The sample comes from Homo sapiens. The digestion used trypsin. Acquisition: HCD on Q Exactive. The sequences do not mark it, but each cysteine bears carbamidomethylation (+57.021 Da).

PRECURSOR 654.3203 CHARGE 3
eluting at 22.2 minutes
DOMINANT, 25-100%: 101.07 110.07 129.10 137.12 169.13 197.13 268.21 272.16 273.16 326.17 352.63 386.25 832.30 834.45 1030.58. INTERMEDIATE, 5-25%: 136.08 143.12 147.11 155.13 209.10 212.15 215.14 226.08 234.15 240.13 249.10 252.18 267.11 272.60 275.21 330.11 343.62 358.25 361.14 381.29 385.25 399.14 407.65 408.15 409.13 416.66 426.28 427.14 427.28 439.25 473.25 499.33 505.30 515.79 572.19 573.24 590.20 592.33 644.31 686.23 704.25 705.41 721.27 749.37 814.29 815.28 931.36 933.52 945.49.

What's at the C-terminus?
Lysine, symbol K.

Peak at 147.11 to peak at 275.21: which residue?
The residue mass of lysine (K) is 128.09, which matches the gap of 128.10.

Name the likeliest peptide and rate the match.
EHCYNQVPVELSTEKK (prob. 99%)

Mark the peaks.
101.07 -> imm. Q | 110.07 -> imm. H | 129.10 -> y1-H2O | 136.08 -> imm. Y | 147.11 -> y1 | 169.13 -> internal VP-CO | 197.13 -> internal VP | 249.10 -> b2-H2O | 267.11 -> b2 | 275.21 -> y2 | 326.17 -> internal PVE | 343.62 -> b5-H2O²⁺ | 352.63 -> b5²⁺ | 407.65 -> b6-H2O²⁺ | 408.15 -> b6-NH3²⁺ | 409.13 -> b3-H2O | 416.66 -> b6²⁺ | 427.14 -> b3 | 439.25 -> internal PVEL | 505.30 -> y4 | 515.79 -> y9²⁺ | 572.19 -> b4-H2O | 590.20 -> b4 | 592.33 -> y5 | 686.23 -> b5-H2O | 704.25 -> b5 | 705.41 -> y6 | 814.29 -> b6-H2O | 815.28 -> b6-NH3 | 832.30 -> b6 | 834.45 -> y7 | 931.36 -> b7 | 933.52 -> y8 | 1030.58 -> y9

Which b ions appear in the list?
b2, b3, b4, b5, b6 and b7.

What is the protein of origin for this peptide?
Bifunctional 3'-5' exonuclease/ATP-dependent helicase WRN (WRN, Q14191), residues 1088 to 1103.

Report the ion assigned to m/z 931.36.
m/z 931.36 = b7; the first 7 residues (EHCYNQV), charge 1+.